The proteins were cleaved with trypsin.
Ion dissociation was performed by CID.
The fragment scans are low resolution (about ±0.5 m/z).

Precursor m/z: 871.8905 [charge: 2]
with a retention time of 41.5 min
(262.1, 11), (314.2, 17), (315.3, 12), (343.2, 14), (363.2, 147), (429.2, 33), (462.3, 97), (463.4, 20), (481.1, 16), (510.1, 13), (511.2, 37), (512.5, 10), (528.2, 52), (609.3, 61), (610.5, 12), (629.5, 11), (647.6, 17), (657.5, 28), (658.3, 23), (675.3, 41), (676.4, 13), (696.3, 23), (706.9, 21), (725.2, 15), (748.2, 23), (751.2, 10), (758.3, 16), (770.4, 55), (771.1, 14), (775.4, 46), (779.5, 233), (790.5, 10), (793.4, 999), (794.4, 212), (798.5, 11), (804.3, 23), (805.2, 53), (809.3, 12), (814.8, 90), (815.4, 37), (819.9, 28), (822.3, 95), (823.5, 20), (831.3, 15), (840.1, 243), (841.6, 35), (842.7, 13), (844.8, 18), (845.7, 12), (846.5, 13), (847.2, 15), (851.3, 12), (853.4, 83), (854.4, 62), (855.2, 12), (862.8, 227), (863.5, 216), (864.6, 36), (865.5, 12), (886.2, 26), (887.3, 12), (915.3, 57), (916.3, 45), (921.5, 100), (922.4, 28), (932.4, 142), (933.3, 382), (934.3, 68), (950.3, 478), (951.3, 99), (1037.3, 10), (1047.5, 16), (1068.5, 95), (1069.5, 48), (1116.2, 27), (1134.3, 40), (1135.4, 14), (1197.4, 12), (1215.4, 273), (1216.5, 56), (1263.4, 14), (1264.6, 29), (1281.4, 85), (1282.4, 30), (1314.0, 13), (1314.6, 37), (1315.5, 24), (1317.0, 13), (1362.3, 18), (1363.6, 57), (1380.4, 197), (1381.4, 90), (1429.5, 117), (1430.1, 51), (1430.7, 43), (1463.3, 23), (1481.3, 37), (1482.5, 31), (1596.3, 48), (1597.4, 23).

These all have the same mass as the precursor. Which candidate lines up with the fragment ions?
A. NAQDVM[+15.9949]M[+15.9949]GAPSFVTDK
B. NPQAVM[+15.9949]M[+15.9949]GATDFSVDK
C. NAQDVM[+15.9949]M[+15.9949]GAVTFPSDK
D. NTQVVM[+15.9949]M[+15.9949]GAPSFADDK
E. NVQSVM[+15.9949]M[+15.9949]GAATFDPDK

Chosen: A (NAQDVM[+15.9949]M[+15.9949]GAPSFVTDK). The number of matched b and y ions is 27 for A, 8 for B, 19 for C, 5 for D and 16 for E.

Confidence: confident
Peaks accounted for:
363.2 y3
462.3 y4
609.3 y5
696.3 y6
793.4 y7
921.5 y9
1068.5 y10
1215.4 y11
1314.6 y12
1429.5 y13
779.5 y14²⁺
814.8 y15²⁺
429.2 b4
528.2 b5
675.3 b6
822.3 b7
950.3 b9
1134.3 b11
1281.4 b12
1380.4 b13
775.4 y7-H2O
511.2 b5-NH3
804.3 b7-H2O
805.2 b7-NH3
932.4 b9-H2O
933.3 b9-NH3
1264.6 b12-NH3
1363.6 b13-NH3
862.8 precursor-H2O²⁺
463.4 y4 M+1
610.5 y5 M+1
676.4 b6 M+1
794.4 y7 M+1
823.5 b7 M+1
934.3 b9-NH3 M+1
951.3 b9 M+1
1069.5 y10 M+1
1135.4 b11 M+1
1216.5 y11 M+1
1282.4 b12 M+1
1315.5 y12 M+1
1381.4 b13 M+1